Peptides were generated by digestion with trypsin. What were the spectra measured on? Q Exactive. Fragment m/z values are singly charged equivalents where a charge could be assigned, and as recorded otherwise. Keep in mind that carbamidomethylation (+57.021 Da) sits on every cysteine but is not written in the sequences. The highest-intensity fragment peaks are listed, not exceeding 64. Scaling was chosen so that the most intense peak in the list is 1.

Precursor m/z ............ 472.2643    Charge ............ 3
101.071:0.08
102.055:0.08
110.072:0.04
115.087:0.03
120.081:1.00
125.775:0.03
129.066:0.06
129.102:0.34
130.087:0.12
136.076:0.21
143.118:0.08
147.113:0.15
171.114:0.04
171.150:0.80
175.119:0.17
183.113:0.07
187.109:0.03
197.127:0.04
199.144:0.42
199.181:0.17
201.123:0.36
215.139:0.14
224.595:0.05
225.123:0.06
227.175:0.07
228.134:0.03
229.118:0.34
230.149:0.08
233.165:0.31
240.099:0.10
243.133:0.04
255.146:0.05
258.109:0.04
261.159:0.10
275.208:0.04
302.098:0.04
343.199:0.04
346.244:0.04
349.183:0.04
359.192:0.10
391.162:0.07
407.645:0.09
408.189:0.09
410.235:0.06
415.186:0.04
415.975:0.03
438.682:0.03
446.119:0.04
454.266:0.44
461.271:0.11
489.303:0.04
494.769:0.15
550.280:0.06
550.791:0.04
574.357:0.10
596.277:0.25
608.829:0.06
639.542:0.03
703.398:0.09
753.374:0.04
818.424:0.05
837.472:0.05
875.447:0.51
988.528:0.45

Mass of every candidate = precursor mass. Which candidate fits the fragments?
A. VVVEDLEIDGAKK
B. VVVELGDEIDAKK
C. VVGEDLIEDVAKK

Which one? B, VVVELGDEIDAKK. Ion types: b and y; matched: 7 for A, 12 for B and 5 for C.

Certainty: confident, 99%
Annotation:
y1	147.113
y2	275.208
y3	346.244
y4	461.271
y5	574.357
y6	703.398
y7	818.424
y8	875.447
y9	988.528
y9++	494.769
y11++	608.829
b2	199.144
y1-H2O	129.102
y1-NH3	130.087
y6-H2O++	343.199
y10-H2O++	550.280
a2	171.150
internal GDE	302.098
imm. E	102.055